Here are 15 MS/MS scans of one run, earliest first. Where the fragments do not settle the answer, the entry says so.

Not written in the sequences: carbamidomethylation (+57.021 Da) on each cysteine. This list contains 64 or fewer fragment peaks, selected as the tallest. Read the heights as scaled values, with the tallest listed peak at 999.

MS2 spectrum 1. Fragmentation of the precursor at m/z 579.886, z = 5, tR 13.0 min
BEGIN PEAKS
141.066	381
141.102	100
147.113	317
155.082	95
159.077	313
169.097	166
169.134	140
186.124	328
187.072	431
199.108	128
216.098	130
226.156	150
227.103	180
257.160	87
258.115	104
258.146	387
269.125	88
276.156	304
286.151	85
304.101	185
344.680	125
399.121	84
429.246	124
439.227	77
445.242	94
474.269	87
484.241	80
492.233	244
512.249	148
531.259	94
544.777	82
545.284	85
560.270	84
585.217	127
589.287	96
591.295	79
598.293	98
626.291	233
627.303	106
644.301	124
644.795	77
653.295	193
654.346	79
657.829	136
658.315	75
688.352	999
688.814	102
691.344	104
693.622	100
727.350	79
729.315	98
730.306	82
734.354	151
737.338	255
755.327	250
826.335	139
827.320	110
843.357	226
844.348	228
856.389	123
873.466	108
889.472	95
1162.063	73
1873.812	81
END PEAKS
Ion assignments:
* 147.113 = y1
* 276.156 = y2
* 492.233 = y4
* 591.295 = y5
* 688.352 = y6
* 344.680 = y6^2+
* 873.466 = y8
* 544.777 = y10^2+
* 657.829 = y12^2+
* 286.151 = b2
* 512.249 = b4
* 626.291 = b5
* 755.327 = b6
* 856.389 = b7
* 734.354 = b12^2+
* 560.270 = b14^3+
* 258.146 = y2-H2O
* 269.125 = b2-NH3
* 598.293 = a5
* 484.241 = int PKEE
* 545.284 = y10^2+ iso1
Likeliest peptide: ERPENETKPKEENPESQGKPVSEEK, probability 99%
Intensity explained: 41% | Bonds covered: 15 of 24 | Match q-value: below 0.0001

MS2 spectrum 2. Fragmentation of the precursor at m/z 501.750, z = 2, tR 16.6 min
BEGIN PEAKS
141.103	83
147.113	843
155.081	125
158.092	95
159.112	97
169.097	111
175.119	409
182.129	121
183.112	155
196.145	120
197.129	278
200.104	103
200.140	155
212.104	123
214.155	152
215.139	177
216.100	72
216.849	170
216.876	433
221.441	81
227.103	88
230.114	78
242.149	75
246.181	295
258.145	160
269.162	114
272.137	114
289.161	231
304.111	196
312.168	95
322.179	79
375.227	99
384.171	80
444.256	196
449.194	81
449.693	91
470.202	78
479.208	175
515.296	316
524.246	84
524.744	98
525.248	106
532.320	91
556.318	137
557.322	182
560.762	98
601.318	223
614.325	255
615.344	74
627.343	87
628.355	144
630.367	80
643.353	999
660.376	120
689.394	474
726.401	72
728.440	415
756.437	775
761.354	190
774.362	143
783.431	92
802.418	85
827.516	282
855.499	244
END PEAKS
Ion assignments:
* 147.113 = y1
* 375.227 = y3
* 601.318 = y5
* 761.354 = y6
* 242.149 = b2
* 258.145 = y2-H2O
* 384.171 = b3-H2O
* 214.155 = a2
Likeliest peptide: QICPEVEK, probability 90%
Intensity explained: 15% | Bonds covered: 4 of 7 | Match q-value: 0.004

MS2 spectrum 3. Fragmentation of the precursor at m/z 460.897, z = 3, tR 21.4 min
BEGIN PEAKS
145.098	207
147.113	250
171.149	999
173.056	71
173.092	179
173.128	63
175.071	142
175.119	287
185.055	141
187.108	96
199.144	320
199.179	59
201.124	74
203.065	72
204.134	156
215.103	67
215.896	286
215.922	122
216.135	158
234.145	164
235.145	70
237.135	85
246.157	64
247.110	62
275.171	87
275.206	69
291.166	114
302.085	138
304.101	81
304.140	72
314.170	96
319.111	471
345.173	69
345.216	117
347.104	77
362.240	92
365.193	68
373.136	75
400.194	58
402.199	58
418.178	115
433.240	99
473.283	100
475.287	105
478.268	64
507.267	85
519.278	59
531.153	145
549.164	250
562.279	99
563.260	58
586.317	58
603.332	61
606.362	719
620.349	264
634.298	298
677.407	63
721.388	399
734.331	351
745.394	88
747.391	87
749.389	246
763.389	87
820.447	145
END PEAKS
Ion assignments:
* 147.113 = y1
* 204.134 = y2
* 291.166 = y3
* 519.278 = y5
* 400.194 = b3
* 563.260 = b4
* 634.298 = b5
* 747.391 = b6
* 187.108 = y2-NH3
* 402.199 = y4-H2O
* 365.193 = b6-H2O^2+
Likeliest peptide: QRDYALDVESGK, probability 90%
Intensity explained: 13% | Bonds covered: 8 of 11 | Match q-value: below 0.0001
Likely interfering peptide: AAVHQLCQSLAGK (3+, m/z 461.58): y3 275.171, y5 475.287, b5 507.267, b6 620.349

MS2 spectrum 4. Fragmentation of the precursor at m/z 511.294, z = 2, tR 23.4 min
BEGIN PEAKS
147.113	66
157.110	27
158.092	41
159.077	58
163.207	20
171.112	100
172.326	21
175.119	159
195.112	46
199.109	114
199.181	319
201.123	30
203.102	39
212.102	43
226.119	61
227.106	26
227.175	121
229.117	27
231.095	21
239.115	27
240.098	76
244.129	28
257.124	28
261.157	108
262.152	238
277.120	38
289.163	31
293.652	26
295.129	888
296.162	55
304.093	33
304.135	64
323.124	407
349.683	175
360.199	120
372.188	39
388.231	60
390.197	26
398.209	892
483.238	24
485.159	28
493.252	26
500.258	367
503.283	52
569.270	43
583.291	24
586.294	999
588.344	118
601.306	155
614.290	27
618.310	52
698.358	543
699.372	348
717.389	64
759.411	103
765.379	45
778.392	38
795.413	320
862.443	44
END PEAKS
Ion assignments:
* 175.119 = y1
* 289.163 = y2
* 500.258 = y4
* 601.306 = y5
* 698.358 = y6
* 349.683 = y6^2+
* 795.413 = y7
* 398.209 = y7^2+
* 227.175 = b2
* 157.110 = y1-H2O
* 158.092 = y1-NH3
* 583.291 = y5-H2O
* 778.392 = y7-NH3
* 199.181 = a2
* 296.162 = int PPT
Likeliest peptide: LLPPTPNNR, probability 99%
Intensity explained: 40% | Bonds covered: 6 of 8 | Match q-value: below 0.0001

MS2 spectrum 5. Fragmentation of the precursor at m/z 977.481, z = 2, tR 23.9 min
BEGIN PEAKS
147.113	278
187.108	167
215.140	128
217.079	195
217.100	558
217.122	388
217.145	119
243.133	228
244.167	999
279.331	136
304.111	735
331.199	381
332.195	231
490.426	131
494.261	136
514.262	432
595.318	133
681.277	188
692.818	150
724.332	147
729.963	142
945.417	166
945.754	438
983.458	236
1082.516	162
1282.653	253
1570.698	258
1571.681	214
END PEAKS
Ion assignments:
* 147.113 = y1
* 332.195 = y3
* 983.458 = y8
* 1082.516 = y9
* 1282.653 = y11
* 243.133 = b2
* 215.140 = a2
Likeliest peptide: LEAETQSLVEQHEQGQK, probability 90%
Intensity explained: 20% | Bonds covered: 6 of 16 | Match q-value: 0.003

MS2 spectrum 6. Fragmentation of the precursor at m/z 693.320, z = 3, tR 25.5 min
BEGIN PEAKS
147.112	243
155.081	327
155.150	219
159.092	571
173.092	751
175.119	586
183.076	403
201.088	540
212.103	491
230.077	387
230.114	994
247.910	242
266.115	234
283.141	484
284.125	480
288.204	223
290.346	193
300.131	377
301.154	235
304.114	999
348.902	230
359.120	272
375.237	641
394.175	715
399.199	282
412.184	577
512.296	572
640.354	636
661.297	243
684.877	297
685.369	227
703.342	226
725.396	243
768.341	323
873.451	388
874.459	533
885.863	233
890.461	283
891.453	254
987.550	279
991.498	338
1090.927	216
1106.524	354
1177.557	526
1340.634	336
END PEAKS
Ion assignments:
* 175.119 = y1
* 288.204 = y2
* 375.237 = y3
* 512.296 = y4
* 640.354 = y5
* 991.498 = y8
* 1106.524 = y9
* 1177.557 = y10
* 768.341 = y13^2+
* 201.088 = b2
* 183.076 = b2-H2O
* 284.125 = b3-H2O
* 412.184 = b4-H2O
* 173.092 = a2
* 283.141 = int ATQ-H2O
* 301.154 = int ATQ
* 304.114 = int DTS
* 359.120 = int DNE
Likeliest peptide: EATQIDNEADTSYQHSLR, probability 99%
Intensity explained: 49% | Bonds covered: 10 of 17 | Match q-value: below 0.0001

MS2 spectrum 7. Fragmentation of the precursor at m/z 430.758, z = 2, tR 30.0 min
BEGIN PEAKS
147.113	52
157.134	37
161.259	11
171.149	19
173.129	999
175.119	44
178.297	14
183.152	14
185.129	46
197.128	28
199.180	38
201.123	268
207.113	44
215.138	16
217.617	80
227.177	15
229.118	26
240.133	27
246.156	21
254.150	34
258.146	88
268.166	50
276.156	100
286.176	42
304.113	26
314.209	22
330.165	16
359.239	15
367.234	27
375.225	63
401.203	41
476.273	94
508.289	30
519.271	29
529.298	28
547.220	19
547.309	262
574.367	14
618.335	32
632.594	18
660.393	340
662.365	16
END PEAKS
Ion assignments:
* 147.113 = y1
* 276.156 = y2
* 375.225 = y3
* 476.273 = y4
* 547.309 = y5
* 660.393 = y6
* 201.123 = b2
* 314.209 = b3
* 258.146 = y2-H2O
* 529.298 = y5-H2O
* 367.234 = b4-H2O
* 173.129 = a2
* 157.134 = int IA-CO
* 185.129 = int IA
* 199.180 = int LI-CO
* 227.177 = int LI
* 229.118 = int VE
* 268.166 = int IAT-H2O
* 286.176 = int IAT
* 330.165 = int TVE
* 401.203 = int ATVE
Likeliest peptide: SLIATVEK, probability 99%
Intensity explained: 83% | Bonds covered: 6 of 7 | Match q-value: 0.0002

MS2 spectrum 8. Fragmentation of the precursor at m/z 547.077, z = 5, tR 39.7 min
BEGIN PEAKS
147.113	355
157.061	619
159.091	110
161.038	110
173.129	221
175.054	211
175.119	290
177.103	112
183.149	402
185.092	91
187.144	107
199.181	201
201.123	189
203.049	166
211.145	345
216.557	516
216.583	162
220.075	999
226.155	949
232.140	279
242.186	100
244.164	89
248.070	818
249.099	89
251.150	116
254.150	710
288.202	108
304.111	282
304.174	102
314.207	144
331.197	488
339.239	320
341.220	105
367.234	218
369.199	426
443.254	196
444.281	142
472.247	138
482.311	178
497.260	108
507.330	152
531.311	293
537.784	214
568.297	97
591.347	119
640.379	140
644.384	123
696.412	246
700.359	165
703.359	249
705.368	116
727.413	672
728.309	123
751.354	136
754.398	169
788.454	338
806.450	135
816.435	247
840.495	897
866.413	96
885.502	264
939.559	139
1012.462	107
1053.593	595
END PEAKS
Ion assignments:
* 175.119 = y1
* 232.140 = y2
* 369.199 = y3
* 497.260 = y4
* 568.297 = y5
* 1012.462 = y8
* 703.359 = b6
* 816.435 = b7
Likeliest peptide: YSRPAQLHIGFQALHHFCAQHGR, probability 90%
Intensity explained: 11% | Bonds covered: 8 of 22 | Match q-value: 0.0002
Likely interfering peptide: CSPLKPAPGSLSLPSK (3+, m/z 546.97): y1 147.113, b2 248.070, y3 331.197, y4 444.281, y5 531.311, b7 754.398, y8 788.454, y9 885.502, y11 1053.593

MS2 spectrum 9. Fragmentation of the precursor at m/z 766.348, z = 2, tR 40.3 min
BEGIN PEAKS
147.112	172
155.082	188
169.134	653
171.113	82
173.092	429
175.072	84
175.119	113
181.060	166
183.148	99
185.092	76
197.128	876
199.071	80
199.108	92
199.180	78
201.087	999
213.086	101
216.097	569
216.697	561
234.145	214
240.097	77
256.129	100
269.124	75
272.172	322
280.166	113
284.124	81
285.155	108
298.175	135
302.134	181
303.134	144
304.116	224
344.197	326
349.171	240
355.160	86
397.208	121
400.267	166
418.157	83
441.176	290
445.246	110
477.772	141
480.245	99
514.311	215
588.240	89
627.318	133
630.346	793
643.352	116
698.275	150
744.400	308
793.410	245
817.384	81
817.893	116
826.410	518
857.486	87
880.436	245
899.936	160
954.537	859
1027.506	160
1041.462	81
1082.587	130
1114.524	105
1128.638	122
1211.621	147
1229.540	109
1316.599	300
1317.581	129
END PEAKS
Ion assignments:
* 147.112 = y1
* 234.145 = y2
* 349.171 = y3
* 630.346 = y6
* 793.410 = y7
* 397.208 = y7^2+
* 880.436 = y8
* 1027.506 = y9
* 1316.599 = y12
* 216.097 = b2
* 303.134 = b3
* 418.157 = b4
* 199.071 = b2-NH3
* 445.246 = int YPAI
Likeliest peptide: SQSDSFSYPAIDSK, probability 99%
Intensity explained: 24% | Bonds covered: 10 of 13 | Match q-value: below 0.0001

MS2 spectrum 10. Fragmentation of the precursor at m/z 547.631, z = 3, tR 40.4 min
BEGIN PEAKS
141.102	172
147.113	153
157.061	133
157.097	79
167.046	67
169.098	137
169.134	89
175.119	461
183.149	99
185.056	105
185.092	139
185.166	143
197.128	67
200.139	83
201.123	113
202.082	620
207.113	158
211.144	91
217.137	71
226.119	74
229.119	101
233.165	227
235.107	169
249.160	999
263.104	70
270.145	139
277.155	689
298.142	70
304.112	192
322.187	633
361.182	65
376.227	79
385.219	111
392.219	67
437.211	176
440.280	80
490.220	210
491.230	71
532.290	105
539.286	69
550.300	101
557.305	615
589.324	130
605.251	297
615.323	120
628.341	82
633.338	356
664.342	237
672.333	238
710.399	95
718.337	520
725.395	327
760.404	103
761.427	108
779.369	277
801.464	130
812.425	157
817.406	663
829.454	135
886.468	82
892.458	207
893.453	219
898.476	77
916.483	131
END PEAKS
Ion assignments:
* 175.119 = y1
* 557.305 = y5
* 628.341 = y6
* 725.395 = y7
* 812.425 = y8
* 385.219 = b3
* 532.290 = b4
* 633.338 = b5
* 829.454 = b7
* 916.483 = b8
* 615.323 = b5-H2O
* 898.476 = b8-H2O
* 801.464 = a7
Likeliest peptide: RIDFTPVSPAPSPTR, probability 99%
Intensity explained: 22% | Bonds covered: 8 of 14 | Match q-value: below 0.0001

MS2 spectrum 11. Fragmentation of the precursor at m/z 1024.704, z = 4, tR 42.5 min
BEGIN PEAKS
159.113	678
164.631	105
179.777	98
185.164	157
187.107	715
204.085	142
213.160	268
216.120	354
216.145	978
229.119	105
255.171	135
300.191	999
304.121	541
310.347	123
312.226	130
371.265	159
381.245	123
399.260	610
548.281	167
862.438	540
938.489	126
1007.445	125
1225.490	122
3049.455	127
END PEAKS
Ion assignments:
* 862.438 = y7
* 187.107 = b2
* 300.191 = b3
* 399.260 = b4
* 548.281 = y4-NH3
* 381.245 = b4-H2O
* 159.113 = a2
* 371.265 = a4
* 185.164 = int VI-CO
* 213.160 = int VI
* 229.119 = int VE
* 312.226 = int VIV
Likeliest peptide: SVIVVEDDNDEDGDDLLHHHHGSHAGSSSGDPAEYNLR, probability 60% or none of these, probability 40%

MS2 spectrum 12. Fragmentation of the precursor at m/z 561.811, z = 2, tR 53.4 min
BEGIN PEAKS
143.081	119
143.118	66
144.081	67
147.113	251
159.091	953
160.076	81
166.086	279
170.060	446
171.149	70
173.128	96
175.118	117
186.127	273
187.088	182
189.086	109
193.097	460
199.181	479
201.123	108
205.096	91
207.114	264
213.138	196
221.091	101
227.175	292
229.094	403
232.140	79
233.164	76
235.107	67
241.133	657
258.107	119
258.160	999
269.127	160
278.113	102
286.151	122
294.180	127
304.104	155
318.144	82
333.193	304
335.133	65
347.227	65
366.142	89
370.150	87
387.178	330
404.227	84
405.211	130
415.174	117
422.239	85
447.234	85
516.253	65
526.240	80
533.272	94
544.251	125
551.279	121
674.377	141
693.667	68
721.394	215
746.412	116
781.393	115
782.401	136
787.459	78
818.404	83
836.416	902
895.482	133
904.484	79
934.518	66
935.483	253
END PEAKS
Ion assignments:
* 147.113 = y1
* 347.227 = y3
* 674.377 = y6
* 787.459 = y7
* 934.518 = y8
* 189.086 = b2
* 318.144 = b3-H2O
Likeliest peptide: STFINNVLSK, probability 90%
Intensity explained: 6% | Bonds covered: 5 of 9 | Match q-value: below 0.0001

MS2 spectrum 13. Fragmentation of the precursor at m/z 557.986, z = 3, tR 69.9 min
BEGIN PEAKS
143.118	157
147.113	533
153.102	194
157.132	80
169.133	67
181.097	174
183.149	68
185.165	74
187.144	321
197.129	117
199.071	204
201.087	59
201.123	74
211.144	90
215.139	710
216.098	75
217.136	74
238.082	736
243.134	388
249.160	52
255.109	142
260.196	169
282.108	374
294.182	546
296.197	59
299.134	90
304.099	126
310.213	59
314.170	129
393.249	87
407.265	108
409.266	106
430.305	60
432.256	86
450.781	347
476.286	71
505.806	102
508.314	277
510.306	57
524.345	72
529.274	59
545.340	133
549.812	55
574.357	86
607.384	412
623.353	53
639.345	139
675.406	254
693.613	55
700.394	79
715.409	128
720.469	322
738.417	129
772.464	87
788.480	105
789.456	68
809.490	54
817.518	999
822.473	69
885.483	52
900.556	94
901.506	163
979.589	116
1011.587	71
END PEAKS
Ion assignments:
* 147.113 = y1
* 260.196 = y2
* 187.144 = y3^2+
* 430.305 = y4
* 809.490 = y7
* 979.589 = y9
* 623.353 = y11^2+
* 715.409 = y13^2+
* 243.134 = b2
* 314.170 = b3
* 215.139 = a2
Likeliest peptide: LEAIEHGLHELGLLK, probability 99%
Intensity explained: 24% | Bonds covered: 9 of 14 | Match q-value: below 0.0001

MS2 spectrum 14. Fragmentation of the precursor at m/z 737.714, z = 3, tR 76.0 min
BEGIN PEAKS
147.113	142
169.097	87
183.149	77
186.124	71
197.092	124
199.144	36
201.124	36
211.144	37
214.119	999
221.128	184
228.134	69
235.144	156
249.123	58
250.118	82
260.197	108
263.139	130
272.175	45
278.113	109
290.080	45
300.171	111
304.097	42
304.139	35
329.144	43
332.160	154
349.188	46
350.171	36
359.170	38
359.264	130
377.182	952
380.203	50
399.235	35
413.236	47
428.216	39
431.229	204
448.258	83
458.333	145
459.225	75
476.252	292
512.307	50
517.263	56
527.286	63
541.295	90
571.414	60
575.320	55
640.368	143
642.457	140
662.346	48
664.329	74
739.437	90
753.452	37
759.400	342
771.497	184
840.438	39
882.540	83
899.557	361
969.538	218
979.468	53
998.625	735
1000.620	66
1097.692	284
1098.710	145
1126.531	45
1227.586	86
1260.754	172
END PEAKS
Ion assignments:
* 575.320 = y5
* 662.346 = y6
* 759.400 = y7
* 380.203 = y7^2+
* 969.538 = y9
* 300.171 = b2
* 399.235 = b3
* 840.438 = b7
* 272.175 = a2
Likeliest peptide: LWVQQGQLCEPLPSLAESR, probability 90%
Intensity explained: 11% | Bonds covered: 7 of 18 | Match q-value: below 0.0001
Likely interfering peptide: VNYVVQEAIVVIK (2+, m/z 737.44): y1 147.113, b2 214.119, y2 260.197, y3 359.264, b3 377.182, y4 458.333, b4 476.252, y5 571.414, y6 642.457, y7 771.497, y8 899.557, y9 998.625, y10 1097.692, y11 1260.754

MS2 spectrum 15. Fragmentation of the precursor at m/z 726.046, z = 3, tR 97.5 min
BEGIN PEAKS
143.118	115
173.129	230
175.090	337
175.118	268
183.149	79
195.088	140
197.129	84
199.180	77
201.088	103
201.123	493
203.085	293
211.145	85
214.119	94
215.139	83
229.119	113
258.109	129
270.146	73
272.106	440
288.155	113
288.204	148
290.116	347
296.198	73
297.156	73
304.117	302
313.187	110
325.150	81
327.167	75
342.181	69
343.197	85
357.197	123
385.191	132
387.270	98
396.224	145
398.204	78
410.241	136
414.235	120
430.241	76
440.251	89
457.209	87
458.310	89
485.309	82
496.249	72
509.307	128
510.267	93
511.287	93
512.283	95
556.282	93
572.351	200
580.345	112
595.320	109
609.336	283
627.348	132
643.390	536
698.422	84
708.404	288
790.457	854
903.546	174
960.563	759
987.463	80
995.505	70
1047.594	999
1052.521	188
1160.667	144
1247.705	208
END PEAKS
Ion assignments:
* 995.505 = y9
* 1052.521 = y10
* 201.088 = b2
* 258.109 = b3
Likeliest peptide: AEGIPVEMVVVGDDSAFTVLK, probability 60% or none of these, probability 40%

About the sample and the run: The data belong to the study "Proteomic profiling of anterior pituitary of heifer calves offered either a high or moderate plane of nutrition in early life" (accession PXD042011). Species: Bos taurus. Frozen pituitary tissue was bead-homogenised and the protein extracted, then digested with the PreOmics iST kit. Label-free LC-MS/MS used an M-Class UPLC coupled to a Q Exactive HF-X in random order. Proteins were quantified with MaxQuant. Sample conditions: material: anterior pituitary; time: 21 weeks of age. Protein cleavage by trypsin. Fragmentation mode: HCD.